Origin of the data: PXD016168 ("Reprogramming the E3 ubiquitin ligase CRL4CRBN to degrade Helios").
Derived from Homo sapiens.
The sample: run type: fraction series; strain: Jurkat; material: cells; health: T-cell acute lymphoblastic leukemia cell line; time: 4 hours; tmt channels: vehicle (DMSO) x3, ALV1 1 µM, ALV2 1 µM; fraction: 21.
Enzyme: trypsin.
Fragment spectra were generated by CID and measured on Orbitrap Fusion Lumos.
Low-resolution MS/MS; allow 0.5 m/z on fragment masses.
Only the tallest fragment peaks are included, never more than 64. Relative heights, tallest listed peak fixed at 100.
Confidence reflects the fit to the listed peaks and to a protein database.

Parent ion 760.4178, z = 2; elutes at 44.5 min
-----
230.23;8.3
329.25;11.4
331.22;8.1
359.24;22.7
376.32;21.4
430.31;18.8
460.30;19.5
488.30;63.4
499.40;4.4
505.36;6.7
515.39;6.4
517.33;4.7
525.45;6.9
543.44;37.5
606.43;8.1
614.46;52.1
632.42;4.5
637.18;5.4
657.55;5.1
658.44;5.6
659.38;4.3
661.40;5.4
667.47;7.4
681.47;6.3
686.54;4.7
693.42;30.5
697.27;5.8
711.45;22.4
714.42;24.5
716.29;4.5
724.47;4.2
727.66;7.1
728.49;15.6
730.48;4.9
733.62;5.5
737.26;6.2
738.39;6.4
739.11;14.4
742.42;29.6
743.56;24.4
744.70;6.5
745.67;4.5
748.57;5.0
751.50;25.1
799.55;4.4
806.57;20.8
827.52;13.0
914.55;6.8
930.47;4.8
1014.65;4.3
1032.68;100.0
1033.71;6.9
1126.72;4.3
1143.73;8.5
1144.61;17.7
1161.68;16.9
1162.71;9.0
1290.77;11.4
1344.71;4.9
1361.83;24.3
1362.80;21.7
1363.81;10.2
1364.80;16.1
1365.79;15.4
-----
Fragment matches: y1 +K[TMT6plex] at 376.32, y2 +E at 505.36, y3 +T at 606.43, y4 +S at 693.42, y5 +I at 806.57, y7 +PE at 1032.68, y8 +E at 1161.68, b1 +[TMT6plex]-E at 359.24, b2 +E at 488.30, b4 +PE at 714.42, b5 +I at 827.52, b6 +S at 914.55, b8 +TE at 1144.61, y7-H2O at 1014.65, y8-H2O at 1143.73, b8-H2O at 1126.72, a1 at 331.22, a2 at 460.30, a5 at 799.55, p-H2O^2 at 751.50, y7+i at 1033.71, y8+i at 1162.71
Proposed peptide: [TMT6plex]-EEPEISTEK[TMT6plex] (prob. 0.99)
Formula: C60[13C]8H112N12[15N]2O24; Matched intensity: 48%; Bond coverage: 7 of 8; Species: Homo sapiens; Order taken from the database: P3-E4